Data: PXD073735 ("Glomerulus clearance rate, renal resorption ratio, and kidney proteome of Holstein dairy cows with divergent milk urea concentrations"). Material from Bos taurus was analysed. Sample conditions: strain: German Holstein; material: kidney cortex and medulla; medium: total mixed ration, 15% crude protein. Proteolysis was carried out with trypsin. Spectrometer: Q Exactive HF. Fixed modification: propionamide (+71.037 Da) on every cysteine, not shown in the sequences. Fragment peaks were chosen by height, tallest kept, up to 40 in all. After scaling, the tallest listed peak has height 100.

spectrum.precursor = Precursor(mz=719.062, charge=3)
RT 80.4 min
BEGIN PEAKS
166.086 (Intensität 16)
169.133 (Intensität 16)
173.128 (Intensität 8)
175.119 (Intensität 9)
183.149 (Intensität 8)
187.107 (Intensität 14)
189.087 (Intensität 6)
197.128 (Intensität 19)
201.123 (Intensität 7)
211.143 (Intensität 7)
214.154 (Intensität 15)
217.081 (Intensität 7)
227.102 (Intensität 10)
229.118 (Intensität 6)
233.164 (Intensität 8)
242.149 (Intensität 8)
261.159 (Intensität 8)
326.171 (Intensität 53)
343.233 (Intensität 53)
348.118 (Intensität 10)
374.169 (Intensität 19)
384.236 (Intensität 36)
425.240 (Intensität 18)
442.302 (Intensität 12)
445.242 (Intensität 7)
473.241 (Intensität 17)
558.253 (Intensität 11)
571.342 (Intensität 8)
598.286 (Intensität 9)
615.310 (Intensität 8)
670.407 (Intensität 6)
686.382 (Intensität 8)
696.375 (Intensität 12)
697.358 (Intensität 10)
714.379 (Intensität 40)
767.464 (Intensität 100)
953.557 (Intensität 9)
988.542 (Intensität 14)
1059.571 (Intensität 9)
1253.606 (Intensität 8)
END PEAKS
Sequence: QLPEFVPLDYSVPVEVPVK
Match confidence: high, 99%
Modified residues: none
Chemical formula: C103H159N21O29
Theoretical neutral mass: 2154.1613 Da
Cleavages seen: 9 of 18
Protein: Large ribosomal subunit protein mL65 (MRPS30, P82924)
Annotation:
ion	m/z
int VP-CO	169.133
int LP-CO	183.149
int SV	187.107
int VP	197.128
int LD-CO	201.123
int LP	211.143
a2	214.154
int PE	227.102
int LD	229.118
b2	242.149
int PLD	326.171
y3	343.233
int PEF	374.169
y7 2+	384.236
int VPLD	425.240
y4	442.302
int PEFV	473.241
y5	571.342
b5-NH3	598.286
b5	615.310
y6	670.407
a6	686.382
b6-H2O	696.375
b6-NH3	697.358
b6	714.379
y7	767.464
y9	953.557